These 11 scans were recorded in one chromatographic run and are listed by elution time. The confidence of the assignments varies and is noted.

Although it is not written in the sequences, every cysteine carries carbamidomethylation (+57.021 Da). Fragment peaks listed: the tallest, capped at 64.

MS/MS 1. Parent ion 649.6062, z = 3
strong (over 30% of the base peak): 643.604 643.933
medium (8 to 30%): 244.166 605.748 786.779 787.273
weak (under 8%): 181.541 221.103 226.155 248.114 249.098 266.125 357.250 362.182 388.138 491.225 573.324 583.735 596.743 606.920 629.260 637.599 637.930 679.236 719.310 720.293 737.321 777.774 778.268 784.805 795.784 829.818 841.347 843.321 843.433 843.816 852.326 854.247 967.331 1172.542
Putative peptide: QHLENDPGSNEDTDIPK with a calcium ion in place of two protons (+37.947 Da) (unlocalised)
Probability: 40%
Other candidates: nothing close
Fragment assignments:
mz,ion
226.155,y2-H2O
244.166,y2
248.114,b2-H2O
249.098,b2-NH3
266.125,b2
357.250,y3
362.182,b3-NH3
388.138,b6 2+
491.225,b4-NH3
573.324,y5
606.920,y16 3+
643.604,parent-H2O 3+
643.933,parent-NH3 3+
679.236,b12-NH3 2+
784.805,y14 2+
786.779,b14-H2O 2+
787.273,b14-NH3 2+
795.784,b14 2+
841.347,y15 2+
843.321,b15-H2O 2+
843.816,b15-NH3 2+
852.326,b15 2+
1172.542,y11

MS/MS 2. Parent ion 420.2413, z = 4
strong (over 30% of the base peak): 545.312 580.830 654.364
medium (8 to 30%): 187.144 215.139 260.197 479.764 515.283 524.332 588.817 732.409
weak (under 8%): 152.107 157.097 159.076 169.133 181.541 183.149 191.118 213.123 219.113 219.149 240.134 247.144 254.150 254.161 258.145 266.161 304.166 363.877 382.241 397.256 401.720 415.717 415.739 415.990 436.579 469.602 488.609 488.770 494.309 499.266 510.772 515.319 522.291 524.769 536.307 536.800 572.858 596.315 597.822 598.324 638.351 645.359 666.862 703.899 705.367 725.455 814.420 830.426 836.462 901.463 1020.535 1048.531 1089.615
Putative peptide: LTGVFAPRPSTGPHKL
Probability: 99%
Other candidates: nothing close
Molecular formula: C77H124N22O20 | Calculated monoisotopic mass: 1676.9362 Da | Matched intensity: 70% | Cleavages seen: 11 of 15 | Stretches of unproven order: P7-R8, S10-G12, K15-L16
Fragment assignments:
mz,ion
157.097,int. GV
159.076,int. TG
187.144,a2
191.118,int. FA-CO
215.139,b2
219.113,int. FA
240.134,int. TGV-H2O
247.144,y7 3+
254.150,b3-H2O
254.161,int. PR
258.145,int. TGV
260.197,y2
266.161,int. HK
304.166,int. GVF
363.877,y10 3+
397.256,y3
415.739,parent-H2O 4+
415.990,parent-H2O 4+ M+1
436.579,y12 3+
469.602,y13 3+
488.609,y14 3+
494.309,y4
522.291,y15 3+
536.307,y10-H2O 2+
536.800,y10-NH3 2+
545.312,y10 2+
580.830,y11 2+
596.315,int. PRPSTG
645.359,y12-H2O 2+
654.364,y12 2+
703.899,y13 2+
732.409,y14 2+
836.462,y8
1089.615,y10

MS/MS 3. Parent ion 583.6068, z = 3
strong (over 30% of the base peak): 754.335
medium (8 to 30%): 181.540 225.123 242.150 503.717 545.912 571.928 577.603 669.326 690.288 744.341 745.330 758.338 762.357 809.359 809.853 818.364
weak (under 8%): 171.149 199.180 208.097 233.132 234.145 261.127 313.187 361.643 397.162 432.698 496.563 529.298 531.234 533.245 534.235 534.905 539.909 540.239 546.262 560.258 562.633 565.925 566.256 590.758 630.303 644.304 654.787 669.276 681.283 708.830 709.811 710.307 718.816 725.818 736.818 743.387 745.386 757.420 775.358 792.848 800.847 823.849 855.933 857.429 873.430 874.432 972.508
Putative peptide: LQAQQDAVNIVCHSK plus a calcium ion in place of two protons (+37.947 Da), site not determined
Probability: 90%
Other candidates: nothing close
Organism: Homo sapiens
Fragment assignments:
mz,ion
225.123,b2-NH3
234.145,y2
242.150,b2
313.187,b3
531.234,y4
545.912,y14 3+
577.603,parent-H2O 3+
590.758,y10 2+
630.303,y5
654.787,y11 2+
709.811,y12-H2O 2+
710.307,y12-NH3 2+
718.816,y12 2+
743.387,y6
745.330,y13-H2O 2+
754.335,y13 2+
758.338,b13 2+
792.848,b14-H2O 2+
809.359,y14-H2O 2+
809.853,y14-NH3 2+
818.364,y14 2+
857.429,y7

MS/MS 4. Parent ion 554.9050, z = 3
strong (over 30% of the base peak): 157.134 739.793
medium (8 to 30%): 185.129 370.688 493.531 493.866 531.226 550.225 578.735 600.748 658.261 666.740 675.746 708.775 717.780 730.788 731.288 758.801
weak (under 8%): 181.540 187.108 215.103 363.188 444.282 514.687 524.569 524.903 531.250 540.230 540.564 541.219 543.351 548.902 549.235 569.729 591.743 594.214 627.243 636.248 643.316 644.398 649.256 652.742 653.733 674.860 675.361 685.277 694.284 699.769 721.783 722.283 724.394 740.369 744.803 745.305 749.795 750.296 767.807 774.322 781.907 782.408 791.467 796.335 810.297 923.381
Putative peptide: unknown

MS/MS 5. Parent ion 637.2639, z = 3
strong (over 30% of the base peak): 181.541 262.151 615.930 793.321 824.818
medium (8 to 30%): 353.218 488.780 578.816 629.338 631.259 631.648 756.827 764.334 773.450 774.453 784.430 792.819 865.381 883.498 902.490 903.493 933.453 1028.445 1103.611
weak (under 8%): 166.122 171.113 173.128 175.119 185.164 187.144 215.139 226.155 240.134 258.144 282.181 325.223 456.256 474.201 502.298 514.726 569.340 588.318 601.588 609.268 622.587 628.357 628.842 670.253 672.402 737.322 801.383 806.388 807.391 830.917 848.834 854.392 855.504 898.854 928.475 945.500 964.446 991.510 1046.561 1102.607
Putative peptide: ITENIGCVM[Oxidation]TGMTADSR plus a calcium ion in place of two protons (+37.947 Da), site not determined
Probability: 20%
Other candidates: ITENIGCVMTGM[Oxidation]TADSR with a calcium ion in place of two protons (+37.947 Da); the site is not settled 15%
The fragments leave the site open.
Fragment assignments, assuming the first:
mz,ion
175.119,y1
187.144,a2
215.139,b2
262.151,y2
615.930,parent-CH4SO 3+
631.259,parent-H2O 3+
898.854,y16 2+

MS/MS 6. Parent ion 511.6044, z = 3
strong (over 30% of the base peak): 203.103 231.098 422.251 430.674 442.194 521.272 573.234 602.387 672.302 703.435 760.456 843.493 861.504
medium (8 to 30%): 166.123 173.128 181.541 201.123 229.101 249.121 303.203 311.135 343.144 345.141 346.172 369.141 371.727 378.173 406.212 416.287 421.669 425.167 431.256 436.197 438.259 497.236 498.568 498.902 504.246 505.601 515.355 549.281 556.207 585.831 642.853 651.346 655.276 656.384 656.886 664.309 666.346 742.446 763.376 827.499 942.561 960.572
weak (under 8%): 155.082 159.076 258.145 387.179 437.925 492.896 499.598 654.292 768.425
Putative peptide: TQ[Deamidated]NPMVTGTSVLGVK
Probability: 95%
Other candidates: nothing close
Molecular formula: C65H113N17O23S | Calculated monoisotopic mass: 1531.7916 Da | Matched intensity: 67% | Cleavages seen: 11 of 14 | Organism: Homo sapiens | Stretches of unproven order: T1-Q2, G13-K15
Fragment assignments:
mz,ion
159.076,int. TG
173.128,int. VT-CO
201.123,int. VT
203.103,a2
229.101,int. PM
231.098,b2
258.145,int. VTG
303.203,y3
343.144,int. NPM
345.141,b3
371.727,y8-H2O 2+
416.287,y4
422.251,y9-H2O 2+
425.167,b4-NH3
431.256,y9 2+
442.194,b4
505.601,parent-H2O 3+
515.355,y5
556.207,b5-NH3
573.234,b5
585.831,y12-H2O 2+
602.387,y6
642.853,y13-H2O 2+
654.292,b6-H2O
655.276,b6-NH3
672.302,b6
703.435,y7
742.446,y8-H2O
760.456,y8
843.493,y9-H2O
861.504,y9
942.561,y10-H2O
960.572,y10

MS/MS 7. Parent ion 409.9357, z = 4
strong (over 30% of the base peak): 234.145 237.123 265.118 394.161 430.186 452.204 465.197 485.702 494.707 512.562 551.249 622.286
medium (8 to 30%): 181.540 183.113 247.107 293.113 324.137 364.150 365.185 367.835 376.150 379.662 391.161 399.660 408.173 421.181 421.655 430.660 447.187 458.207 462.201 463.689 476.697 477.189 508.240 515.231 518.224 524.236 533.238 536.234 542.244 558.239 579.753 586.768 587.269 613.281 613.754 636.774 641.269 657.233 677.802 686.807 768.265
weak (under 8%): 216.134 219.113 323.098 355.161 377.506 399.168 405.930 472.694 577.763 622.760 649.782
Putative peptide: unassigned

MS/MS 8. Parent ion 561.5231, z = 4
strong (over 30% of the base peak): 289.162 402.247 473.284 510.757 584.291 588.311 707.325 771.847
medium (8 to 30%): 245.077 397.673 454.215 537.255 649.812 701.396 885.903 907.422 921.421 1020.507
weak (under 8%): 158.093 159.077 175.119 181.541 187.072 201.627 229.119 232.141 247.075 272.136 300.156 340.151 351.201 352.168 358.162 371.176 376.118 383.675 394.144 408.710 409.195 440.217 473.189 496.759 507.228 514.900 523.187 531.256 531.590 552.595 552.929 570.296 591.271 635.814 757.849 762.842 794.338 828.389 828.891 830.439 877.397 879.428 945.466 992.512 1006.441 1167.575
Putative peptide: RDHQPCIIFMDEIDAIGGR
Probability: 99%
Other candidates: nothing close
Molecular formula: C95H151N29O30S2 | Calculated monoisotopic mass: 2242.0623 Da | Matched intensity: 95% | Cleavages seen: 16 of 18 | Organism: Homo sapiens | Stretches of unproven order: R1-D2, P5-C6
Fragment assignments:
mz,ion
158.093,y1-NH3
159.077,int. DA-CO
175.119,y1
187.072,int. DA
201.627,y4 2+
229.119,int. ID
232.141,y2
245.077,int. DE
247.075,int. MD
272.136,b2
289.162,y3
300.156,int. IDA
340.151,int. DEI-H2O
351.201,y7 2+
358.162,int. DEI
371.176,int. PCI
376.118,int. MDE
394.144,int. FMD
397.673,b6 2+
402.247,y4
409.195,b3
454.215,b7 2+
473.189,int. DEID
473.284,y5
507.228,int. IFMD
510.757,b8 2+
514.900,b12 3+
523.187,int. FMDE
537.255,b4
552.595,b13 3+
552.929,b13 3+ M+1
570.296,y6-H2O
584.291,b9 2+
588.311,y6
649.812,b10 2+
701.396,y7
707.325,b11 2+
762.842,b12-H2O 2+
771.847,b12 2+
794.338,b6
828.389,b13 2+
828.891,b13 2+ M+1
830.439,y8
877.397,b14-NH3 2+
879.428,a7
885.903,b14 2+
907.422,b7
921.421,b15 2+
945.466,y9
992.512,a8
1020.507,b8
1167.575,b9

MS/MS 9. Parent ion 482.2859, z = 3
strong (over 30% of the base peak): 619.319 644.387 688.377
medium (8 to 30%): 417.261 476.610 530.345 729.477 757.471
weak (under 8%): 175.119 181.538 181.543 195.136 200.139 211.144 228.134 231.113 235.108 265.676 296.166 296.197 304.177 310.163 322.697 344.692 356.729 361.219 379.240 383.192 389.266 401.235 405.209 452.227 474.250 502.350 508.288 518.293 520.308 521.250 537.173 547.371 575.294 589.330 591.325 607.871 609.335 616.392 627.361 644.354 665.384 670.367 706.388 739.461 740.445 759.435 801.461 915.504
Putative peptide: RFILNLPT[Dehydrated]FSVR
Probability: 80%
Other candidates: nothing close
Fragment assignments:
mz,ion
175.119,y1
200.139,int. LN-CO
211.144,int. LP
228.134,int. LN
231.113,int. T[Dehydrated]F
235.108,int. FS
265.676,b4 2+
296.166,y5 2+
304.177,b2
322.697,b5 2+
344.692,y6 2+
361.219,y3
379.240,b6 2+
389.266,a3
401.235,y7 2+
417.261,b3
476.610,parent-NH3 3+
502.350,a4
508.288,y4
530.345,b4
591.325,y5
616.392,a5
627.361,b5-NH3
644.387,b5
670.367,y6-H2O
688.377,y6
729.477,a6
739.461,b6-H2O
740.445,b6-NH3
757.471,b6
801.461,y7
915.504,y8

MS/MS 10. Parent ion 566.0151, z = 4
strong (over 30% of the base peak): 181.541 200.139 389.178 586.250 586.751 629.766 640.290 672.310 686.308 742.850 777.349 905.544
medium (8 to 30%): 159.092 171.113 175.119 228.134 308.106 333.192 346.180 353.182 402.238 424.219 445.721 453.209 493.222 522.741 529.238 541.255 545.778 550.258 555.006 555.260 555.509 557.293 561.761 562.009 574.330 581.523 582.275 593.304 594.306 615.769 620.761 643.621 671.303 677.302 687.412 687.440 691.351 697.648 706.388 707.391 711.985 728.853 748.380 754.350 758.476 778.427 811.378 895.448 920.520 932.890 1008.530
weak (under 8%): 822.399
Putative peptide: GLVYIQQTDDSLIHFCWK, carrying a calcium ion in place of two protons (+37.947 Da) at an undetermined site
Probability: 40%
Other candidates: nothing close
Fragment assignments:
mz,ion
159.092,Imm-W
171.113,b2
333.192,y2
389.178,y5 2+
445.721,y6 2+
493.222,y3
545.778,y8 2+
561.761,parent-NH3 4+
562.009,parent-NH3 4+ M+1
640.290,y4
697.648,y16 3+
754.350,parent 3+
777.349,y5
811.378,b14 2+

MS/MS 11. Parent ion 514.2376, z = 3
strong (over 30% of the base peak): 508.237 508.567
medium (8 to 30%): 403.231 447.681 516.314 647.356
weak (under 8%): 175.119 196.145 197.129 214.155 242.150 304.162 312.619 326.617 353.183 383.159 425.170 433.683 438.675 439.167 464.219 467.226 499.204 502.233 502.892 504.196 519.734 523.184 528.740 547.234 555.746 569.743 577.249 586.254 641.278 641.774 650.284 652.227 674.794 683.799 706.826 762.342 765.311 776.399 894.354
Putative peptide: QLQDELEMLVER with a calcium ion in place of two protons (+37.947 Da); the site is not settled
Probability: 90%
Other candidates: nothing close
Organism: Homo sapiens
Fragment assignments:
mz,ion
175.119,y1
214.155,a2
242.150,b2
304.162,y2
353.183,b3-NH3
403.231,y3
508.237,parent-H2O 3+
508.567,parent-NH3 3+
516.314,y4
523.184,b4
577.249,y9-H2O 2+
586.254,y9 2+
641.278,y10-H2O 2+
641.774,y10-NH3 2+
647.356,y5
650.284,y10 2+
652.227,b5
706.826,y11 2+
765.311,b6
776.399,y6
894.354,b7

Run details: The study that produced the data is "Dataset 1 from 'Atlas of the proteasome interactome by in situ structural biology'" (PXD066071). Organism: Homo sapiens. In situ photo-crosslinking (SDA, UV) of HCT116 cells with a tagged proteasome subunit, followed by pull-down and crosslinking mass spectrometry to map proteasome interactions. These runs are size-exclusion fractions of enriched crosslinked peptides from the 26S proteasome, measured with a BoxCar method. Sample conditions: treatment: in situ SDA crosslinking with UV; fraction: SEC fraction 9. Protease used: trypsin. Source instrument: Orbitrap Eclipse.